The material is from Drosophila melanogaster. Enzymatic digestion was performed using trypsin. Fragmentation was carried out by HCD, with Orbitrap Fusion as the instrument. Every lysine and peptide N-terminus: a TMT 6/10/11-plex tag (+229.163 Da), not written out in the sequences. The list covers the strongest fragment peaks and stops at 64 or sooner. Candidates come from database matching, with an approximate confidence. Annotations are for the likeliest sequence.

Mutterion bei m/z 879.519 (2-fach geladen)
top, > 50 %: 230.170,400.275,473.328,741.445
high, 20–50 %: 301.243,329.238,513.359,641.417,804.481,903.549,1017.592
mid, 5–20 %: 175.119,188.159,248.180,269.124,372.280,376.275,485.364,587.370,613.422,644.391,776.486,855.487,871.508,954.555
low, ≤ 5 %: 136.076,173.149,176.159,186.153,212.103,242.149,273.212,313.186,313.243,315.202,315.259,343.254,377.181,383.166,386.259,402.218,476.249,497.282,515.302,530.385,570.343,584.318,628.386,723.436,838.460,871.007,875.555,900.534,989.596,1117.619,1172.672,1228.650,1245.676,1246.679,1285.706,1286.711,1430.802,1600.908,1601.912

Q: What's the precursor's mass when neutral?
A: 1757.023 Da, found by subtracting 1.00728 from the m/z and multiplying the difference by 2.

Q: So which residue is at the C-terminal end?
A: K, lysine.

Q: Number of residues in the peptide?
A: The peptide is 12 residues long.

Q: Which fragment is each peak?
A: {"y(1) +K": 376.275, "y(2) +P": 473.328, "y(3) +N": 587.370, "y(4) +G": 644.391, "y(5) +P": 741.445, "y(6) +N": 855.487, "y(7) +V": 954.555, "y(8) +Y": 1117.619, "y(9) +Q": 1245.676, "b(1) +V": 329.238, "b(2) +A": 400.275, "b(3) +I": 513.359, "b(4) +Q": 641.417, "b(5) +Y": 804.481, "b(6) +V": 903.549, "b(7) +N": 1017.592, "b(10) +PGN": 1285.706, "y(3)-NH3": 570.343, "y(6)-NH3": 838.460, "y(9)-NH3": 1228.650, "a(1)": 301.243, "a(2)": 372.280, "a(3)": 485.364, "a(4)": 613.422, "a(5)": 776.486, "a(6)": 875.555, "a(7)": 989.596, "p-NH3++": 871.007, "int. NP": 212.103, "int. IQ": 242.149, "int. NPG": 269.124, "int. AIQ": 313.186, "int. YVN": 377.181, "int. NPGN": 383.166, "int. AIQY": 476.249, "imm Y": 136.076, "tag ion": 230.170, "p-NH3++ M+1": 871.508, "y(9) M+1": 1246.679, "b(10) M+1": 1286.711}

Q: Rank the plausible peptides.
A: VAIQYVNPGNPK
P(correct): 0.99